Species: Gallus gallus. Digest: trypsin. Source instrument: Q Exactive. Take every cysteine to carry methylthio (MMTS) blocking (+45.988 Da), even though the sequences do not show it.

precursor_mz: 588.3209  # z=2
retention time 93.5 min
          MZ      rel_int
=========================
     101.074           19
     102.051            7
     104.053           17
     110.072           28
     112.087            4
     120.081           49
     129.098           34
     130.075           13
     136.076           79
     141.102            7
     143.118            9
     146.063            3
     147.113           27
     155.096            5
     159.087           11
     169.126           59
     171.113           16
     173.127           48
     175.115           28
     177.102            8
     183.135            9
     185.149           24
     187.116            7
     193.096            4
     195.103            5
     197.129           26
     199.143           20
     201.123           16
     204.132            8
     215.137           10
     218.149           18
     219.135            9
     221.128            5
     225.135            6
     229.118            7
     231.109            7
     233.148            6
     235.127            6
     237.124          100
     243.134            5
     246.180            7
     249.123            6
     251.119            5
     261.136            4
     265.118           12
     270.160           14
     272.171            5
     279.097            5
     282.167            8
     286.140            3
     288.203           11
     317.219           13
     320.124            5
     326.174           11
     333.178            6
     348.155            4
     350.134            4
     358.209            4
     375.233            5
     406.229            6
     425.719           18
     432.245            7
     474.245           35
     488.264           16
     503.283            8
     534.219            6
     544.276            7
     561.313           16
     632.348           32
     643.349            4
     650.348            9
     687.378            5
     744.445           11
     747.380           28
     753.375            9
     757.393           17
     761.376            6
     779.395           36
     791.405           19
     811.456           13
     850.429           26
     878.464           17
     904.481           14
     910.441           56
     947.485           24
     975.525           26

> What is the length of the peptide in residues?
11 residues in total.

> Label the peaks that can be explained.
120.081 (immonium F), 147.113 (y1+), 173.127 (a2+), 201.123 (b2+), 218.149 (y2+), 286.140 (internal AVD), 326.174 (internal PVE), 333.178 (y3+), 348.155 (internal EFA), 432.245 (y4+), 488.264 (y9++), 503.283 (y5+), 544.276 (internal PVEFA), 632.348 (y6-H2O+), 643.349 (internal PVEFAV), 650.348 (y6+), 761.376 (y7-H2O+), 779.395 (y7+), 878.464 (y8+), 975.525 (y9+)

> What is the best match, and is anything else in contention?
SLPVEFAVDAK, 0.99

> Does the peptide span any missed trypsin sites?
None present.